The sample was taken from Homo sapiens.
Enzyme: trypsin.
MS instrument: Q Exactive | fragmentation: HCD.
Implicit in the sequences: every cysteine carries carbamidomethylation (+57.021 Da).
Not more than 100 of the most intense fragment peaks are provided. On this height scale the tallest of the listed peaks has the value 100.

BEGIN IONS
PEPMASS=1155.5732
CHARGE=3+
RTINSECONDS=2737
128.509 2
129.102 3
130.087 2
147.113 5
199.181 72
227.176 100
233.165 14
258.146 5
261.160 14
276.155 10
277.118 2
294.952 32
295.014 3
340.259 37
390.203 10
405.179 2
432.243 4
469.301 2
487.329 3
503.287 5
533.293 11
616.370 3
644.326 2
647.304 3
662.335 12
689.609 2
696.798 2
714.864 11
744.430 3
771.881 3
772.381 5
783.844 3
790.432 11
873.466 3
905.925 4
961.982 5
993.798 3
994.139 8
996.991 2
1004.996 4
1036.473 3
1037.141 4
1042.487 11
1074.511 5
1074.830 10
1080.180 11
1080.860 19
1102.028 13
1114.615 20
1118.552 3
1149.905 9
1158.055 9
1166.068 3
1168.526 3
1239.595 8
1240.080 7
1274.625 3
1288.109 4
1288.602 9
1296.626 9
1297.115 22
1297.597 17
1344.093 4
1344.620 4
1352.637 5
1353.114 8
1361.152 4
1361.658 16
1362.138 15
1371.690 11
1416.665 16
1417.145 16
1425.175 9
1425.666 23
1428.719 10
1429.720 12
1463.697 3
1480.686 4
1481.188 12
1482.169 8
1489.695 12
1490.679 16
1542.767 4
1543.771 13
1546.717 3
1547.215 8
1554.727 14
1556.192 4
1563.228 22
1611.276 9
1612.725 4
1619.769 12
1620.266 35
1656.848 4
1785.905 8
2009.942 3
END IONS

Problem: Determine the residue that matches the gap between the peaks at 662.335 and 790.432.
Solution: A gap of 128.097 fits lysine (K), residue mass 128.095.

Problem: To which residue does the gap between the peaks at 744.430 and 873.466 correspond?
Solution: That is a gap of 129.036, so it matches glutamate (E) (residue mass 129.043).

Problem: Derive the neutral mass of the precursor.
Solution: 3463.698 Da, obtained as 3 × (m/z − 1.00728).

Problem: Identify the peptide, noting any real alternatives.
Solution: IIIFEQENFQGHSHELNGPCPNLKETGVEK (99%)

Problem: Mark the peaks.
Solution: 227.176 = b2, 199.181 = a2, 340.259 = b3, 1620.266 = y28++ isotope, 1425.666 = y25++ isotope, 1563.228 = y27++, 1114.615 = y10, 1416.665 = y25-NH3++, 1554.727 = y27-NH3++, 261.160 = IF internal, 233.165 = IF-CO internal, 1102.028 = y20++, 1543.771 = b13, 1619.769 = y28++, 1429.720 = y13 isotope, 1481.188 = y26-NH3++, 1489.695 = y26++, 662.335 = y6, 1371.690 = y12, 1042.487 = y27+++, 790.432 = y7, 1080.180 = y28+++, 533.293 = y5, 714.864 = y13++, 1428.719 = y13, 390.203 = IFE internal, 276.155 = y2, 1149.905 = precursor-NH3+++, 1425.175 = y25++, 1296.626 = y23++, 1288.602 = y23-NH3++ isotope, 1611.276 = y28-NH3++, 1239.595 = y22++, 503.287 = IIFE internal, 258.146 = y2-H2O, 961.982 = b16++, 1352.637 = y24-NH3++, 147.113 = y1, 772.381 = b13++, 432.243 = y4, 1361.152 = y24++, 1288.109 = y23-NH3++, 1480.686 = y26-H2O++, 1542.767 = y14, 1004.996 = y18++, 1166.068 = y21++, 616.370 = b5, 873.466 = b7, 1274.625 = y11, 744.430 = b6, 771.881 = y14++, 129.102 = y1-H2O, 487.329 = b4, 644.326 = y6-H2O, 277.118 = FE internal, 405.179 = FEQ internal, 130.087 = y1-NH3